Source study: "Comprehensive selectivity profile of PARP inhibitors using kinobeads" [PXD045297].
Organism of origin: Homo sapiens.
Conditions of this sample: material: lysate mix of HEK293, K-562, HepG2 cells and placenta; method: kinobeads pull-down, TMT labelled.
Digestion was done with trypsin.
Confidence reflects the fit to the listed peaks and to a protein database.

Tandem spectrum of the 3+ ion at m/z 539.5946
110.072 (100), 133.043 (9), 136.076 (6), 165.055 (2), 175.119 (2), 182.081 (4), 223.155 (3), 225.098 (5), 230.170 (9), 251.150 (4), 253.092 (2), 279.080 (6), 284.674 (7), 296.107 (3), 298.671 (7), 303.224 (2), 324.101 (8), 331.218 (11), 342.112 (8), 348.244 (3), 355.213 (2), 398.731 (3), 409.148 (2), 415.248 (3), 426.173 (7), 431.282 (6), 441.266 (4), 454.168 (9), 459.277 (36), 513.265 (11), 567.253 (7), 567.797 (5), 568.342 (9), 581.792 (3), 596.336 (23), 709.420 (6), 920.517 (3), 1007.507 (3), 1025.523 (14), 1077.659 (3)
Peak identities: imm H = 110.07, imm C(cam) = 133.04, imm Y = 136.08, y1 = 182.08, internal-HL-28 = 223.16, internal-DH-28 = 225.10, whole tag = 230.17, internal-HL = 251.15, internal-DH = 253.09, b3^2+ = 298.67, a1 = 303.22, y2-18 = 324.10, b1 = 331.22, y2 = 342.11, b4^2+ = 355.21, b5^2+ = 398.73, a2 = 431.28, b2-18 = 441.27, internal-SNDH = 454.17, b2 = 459.28, b7^2+ = 513.27, a3 = 568.34, b8^2+ = 581.79, b3 = 596.34, b4 = 709.42, b7-18 = 1007.51, b7 = 1025.52
Leading candidate: (tmt)-TQHLSNDHIC(cam)Y
Assignment confidence: very high, 99%
Molecular formula: C66[13C]4H106N19[15N]O22S | Precursor error: +0.2 ppm | Backbone bonds with an ion: 9 of 10 | Source protein: Mitogen-activated protein kinase 1 (MAPK1, P28482) | Position in protein: 118-128 | Protein's organism: Homo sapiens | Observed mass: 1615.762 Da | Termini: one end was not made by the enzyme | Order taken from the database: N6-D7